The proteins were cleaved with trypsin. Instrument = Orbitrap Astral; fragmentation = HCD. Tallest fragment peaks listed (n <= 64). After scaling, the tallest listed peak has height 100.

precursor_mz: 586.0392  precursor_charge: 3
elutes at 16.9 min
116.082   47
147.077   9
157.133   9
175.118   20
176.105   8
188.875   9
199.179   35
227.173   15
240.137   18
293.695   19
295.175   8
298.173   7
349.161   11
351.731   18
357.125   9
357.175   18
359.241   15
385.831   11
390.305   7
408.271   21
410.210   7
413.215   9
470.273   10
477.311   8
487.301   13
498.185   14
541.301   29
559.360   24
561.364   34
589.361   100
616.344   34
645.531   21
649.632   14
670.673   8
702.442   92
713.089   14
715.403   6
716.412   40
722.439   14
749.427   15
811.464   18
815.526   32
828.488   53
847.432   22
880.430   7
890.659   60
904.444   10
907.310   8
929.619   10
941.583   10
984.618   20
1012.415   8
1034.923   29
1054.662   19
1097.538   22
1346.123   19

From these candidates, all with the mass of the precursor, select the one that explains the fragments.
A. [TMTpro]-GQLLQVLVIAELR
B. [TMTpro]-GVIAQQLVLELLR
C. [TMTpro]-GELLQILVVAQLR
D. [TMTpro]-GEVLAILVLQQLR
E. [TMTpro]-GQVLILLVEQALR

E
Counting the matched b and y ions gives 1 for A, 1 for B, 2 for C, 1 for D and 11 for E.

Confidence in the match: very strong, 99%
Fragment matches:
m/z 175.118: y1
m/z 357.175: VEQ internal
m/z 359.241: y3
m/z 470.273: y4-17
m/z 487.301: y4
m/z 561.364: a3
m/z 589.361: b3
m/z 616.344: y5
m/z 702.442: b4
m/z 715.403: y6
m/z 811.464: y7-17
m/z 815.526: b5
m/z 828.488: y7
m/z 941.583: y8
m/z 1054.662: y9